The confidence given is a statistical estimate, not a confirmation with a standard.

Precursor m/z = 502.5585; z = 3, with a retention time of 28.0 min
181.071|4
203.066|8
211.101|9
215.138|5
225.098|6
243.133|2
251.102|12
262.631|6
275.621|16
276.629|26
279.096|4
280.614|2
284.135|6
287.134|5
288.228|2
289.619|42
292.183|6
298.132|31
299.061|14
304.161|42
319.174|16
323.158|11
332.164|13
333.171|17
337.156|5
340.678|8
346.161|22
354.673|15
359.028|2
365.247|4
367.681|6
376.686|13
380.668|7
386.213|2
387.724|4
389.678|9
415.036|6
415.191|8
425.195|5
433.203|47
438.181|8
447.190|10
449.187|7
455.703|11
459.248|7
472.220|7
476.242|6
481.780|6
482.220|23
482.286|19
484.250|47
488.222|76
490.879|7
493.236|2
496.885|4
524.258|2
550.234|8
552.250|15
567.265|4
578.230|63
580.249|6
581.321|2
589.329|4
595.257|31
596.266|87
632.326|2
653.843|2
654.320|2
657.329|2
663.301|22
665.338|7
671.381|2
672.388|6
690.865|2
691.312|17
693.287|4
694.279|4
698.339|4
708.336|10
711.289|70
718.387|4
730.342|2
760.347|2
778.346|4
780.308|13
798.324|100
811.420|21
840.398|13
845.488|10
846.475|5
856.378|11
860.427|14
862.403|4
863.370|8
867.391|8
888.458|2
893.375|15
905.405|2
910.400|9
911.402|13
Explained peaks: 304.161 y(2) +ER; 433.203 y(3) +E; 596.266 y(4) +Y; 711.289 y(5) +D; 798.324 y(6) +S; 911.402 y(7) +L; 663.301 y(10)++ +REE; 181.071 b(1) +(carb)-H; 595.257 b(4) +REE; 298.132 b(4)++; 708.336 b(5) +L; 354.673 b(5)++; 910.400 b(7) +SD; 455.703 b(7)++; 287.134 y(2)-NH3; 415.191 y(3)-H2O; 693.287 y(5)-H2O; 780.308 y(6)-H2O; 449.187 b(3)-NH3; 225.098 b(3)-NH3++; 578.230 b(4)-NH3; 289.619 b(4)-NH3++; 691.312 b(5)-NH3; 346.161 b(5)-NH3++; 778.346 b(6)-NH3; 389.678 b(6)-NH3++; 893.375 b(7)-NH3; 447.190 b(7)-NH3++; 567.265 a(4); 496.885 precursor-NH3+++; 203.066 int SD; 215.138 int EL-CO; 243.133 int EL; 251.102 int DY-CO; 279.096 int DY
Proposed sequence: (carb)-HREELSDYEER
Confidence: 0.99
Formula: C61H92N20O25
Calculated monoisotopic mass: 1504.6542 Da
Error: -0.4 ppm
Share of listed intensity explained: 56%
Bond coverage: 7 of 10

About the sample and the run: Species of origin: Homo sapiens. Recorded for this sample: strain: BT-474; material: cultured breast cancer cells; extract: full proteome, hydrophilic strong anion exchange fractionation; fraction: 22. The protein sample was treated with trypsin for digestion. The fragmentation method was HCD.